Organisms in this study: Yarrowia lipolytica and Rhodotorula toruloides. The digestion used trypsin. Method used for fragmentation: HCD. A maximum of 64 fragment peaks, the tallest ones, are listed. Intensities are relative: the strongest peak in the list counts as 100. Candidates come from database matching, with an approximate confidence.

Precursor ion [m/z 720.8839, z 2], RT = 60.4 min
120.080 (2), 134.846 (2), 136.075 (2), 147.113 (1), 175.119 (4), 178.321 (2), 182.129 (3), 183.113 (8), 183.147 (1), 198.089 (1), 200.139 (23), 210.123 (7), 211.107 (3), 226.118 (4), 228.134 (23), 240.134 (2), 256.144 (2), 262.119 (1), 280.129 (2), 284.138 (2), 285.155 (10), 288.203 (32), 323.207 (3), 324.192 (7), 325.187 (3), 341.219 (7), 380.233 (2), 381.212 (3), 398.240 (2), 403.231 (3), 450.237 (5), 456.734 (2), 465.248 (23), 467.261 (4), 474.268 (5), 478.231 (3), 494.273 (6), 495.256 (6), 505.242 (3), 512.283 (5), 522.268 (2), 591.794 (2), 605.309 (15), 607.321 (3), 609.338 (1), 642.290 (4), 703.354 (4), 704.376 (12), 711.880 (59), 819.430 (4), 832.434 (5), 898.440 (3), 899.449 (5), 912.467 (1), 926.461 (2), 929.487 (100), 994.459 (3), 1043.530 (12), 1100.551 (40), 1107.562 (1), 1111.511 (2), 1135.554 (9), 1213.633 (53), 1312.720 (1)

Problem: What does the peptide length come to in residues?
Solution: 13 residues.

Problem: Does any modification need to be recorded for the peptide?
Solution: None to report.

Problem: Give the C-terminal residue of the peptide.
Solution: R (arginine).

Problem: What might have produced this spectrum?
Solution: QVLGNPQVMADLR 0.99

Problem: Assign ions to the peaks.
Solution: 175.119 is y1 | 200.139 is a2 | 210.123 is b2-H2O | 211.107 is b2-NH3 | 226.118 is int. PQ | 228.134 is b2 | 285.155 is int. LGN | 288.203 is y2 | 323.207 is b3-H2O | 324.192 is b3-NH3 | 325.187 is int. PQV | 341.219 is b3 | 380.233 is b4-H2O | 381.212 is b4-NH3 | 398.240 is b4 | 403.231 is y3 | 456.734 is y8-NH3^2 | 465.248 is y8^2 | 474.268 is y4 | 494.273 is b5-H2O | 495.256 is b5-NH3 | 512.283 is b5 | 522.268 is y9^2 | 605.309 is y5 | 607.321 is y11^2 | 609.338 is b6 | 642.290 is int. PQVMAD | 704.376 is y6 | 711.880 is parent-H2O^2 | 819.430 is b8-NH3 | 832.434 is y7 | 912.467 is y8-NH3 | 929.487 is y8 | 1043.530 is y9 | 1100.551 is y10 | 1135.554 is b11-H2O | 1213.633 is y11

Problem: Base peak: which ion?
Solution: Peak at m/z 929.487, assigned y8: the last 8 residues (PQVMADLR), charge 1+.

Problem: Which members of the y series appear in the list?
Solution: y1, y2, y3, y4, y5, y6, y7, y8, y9, y10 and y11.

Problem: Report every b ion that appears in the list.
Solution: b2, b3, b4, b5 and b6.